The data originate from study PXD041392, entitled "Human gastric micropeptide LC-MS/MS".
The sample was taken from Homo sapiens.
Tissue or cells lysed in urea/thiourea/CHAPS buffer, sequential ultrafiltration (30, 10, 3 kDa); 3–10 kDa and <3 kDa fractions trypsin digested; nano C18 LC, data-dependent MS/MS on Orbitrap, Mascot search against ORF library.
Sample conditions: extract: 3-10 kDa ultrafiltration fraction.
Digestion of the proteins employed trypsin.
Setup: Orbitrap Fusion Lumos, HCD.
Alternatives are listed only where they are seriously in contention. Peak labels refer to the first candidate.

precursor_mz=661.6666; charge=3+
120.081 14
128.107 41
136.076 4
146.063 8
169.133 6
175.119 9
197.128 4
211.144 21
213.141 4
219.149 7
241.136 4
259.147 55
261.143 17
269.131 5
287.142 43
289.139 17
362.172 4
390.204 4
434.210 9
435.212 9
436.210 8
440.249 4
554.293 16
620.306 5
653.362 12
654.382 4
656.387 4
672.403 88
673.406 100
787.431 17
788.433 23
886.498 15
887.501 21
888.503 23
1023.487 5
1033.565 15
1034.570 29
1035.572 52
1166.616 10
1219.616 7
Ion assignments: no assignments
Peptide: no confident match